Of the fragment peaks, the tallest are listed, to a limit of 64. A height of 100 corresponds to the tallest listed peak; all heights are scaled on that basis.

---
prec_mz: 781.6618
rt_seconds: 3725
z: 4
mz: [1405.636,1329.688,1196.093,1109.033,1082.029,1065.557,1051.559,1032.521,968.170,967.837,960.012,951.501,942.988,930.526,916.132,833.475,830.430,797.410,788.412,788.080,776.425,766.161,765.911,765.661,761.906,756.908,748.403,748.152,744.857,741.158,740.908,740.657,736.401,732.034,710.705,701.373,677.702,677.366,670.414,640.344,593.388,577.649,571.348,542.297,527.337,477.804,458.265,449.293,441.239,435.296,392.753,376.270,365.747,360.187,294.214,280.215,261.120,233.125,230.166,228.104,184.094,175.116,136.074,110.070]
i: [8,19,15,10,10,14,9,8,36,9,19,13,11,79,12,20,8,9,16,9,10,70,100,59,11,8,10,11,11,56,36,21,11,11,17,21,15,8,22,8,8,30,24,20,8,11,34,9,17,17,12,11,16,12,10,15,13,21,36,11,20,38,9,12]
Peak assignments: 175.116: y1 +R, 458.265: y4 +PSV, 571.348: y5 +L, 670.414: y6 +V, 833.475: y7 +Y, 930.526: y8 +P, 1329.688: y11 +NGK[+100.0160], 1082.029: y19^2+, 294.214: b1^2+ +[+229.1629]-K[+229.1629], 732.034: b15^3+, 441.239: y4-NH3, 765.661: prec-CH4SO^4+, 360.187: PYV internal, 136.074: imm Y, 230.166: whole tag, 765.911: prec-CH4SO^4+ M+1, 766.161: prec-CH4SO^4+ M+2
Best hit: [+229.1629]-K[+229.1629]M[+15.9949]NLGVGAYRDDNGK[+100.0160]PYVLPSVR (0.35)

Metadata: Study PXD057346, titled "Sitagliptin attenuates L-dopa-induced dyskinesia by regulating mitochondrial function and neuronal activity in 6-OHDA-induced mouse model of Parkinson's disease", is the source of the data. The sample comes from Mus musculus. The sample: run type: fraction series; material: striatum; mixed conditions: vehicle + L-dopa and sitagliptin + L-dopa; fraction: fraction 09. The proteins underwent trypsin digestion. Instrument: Orbitrap Exploris 240 (fragmentation by HCD).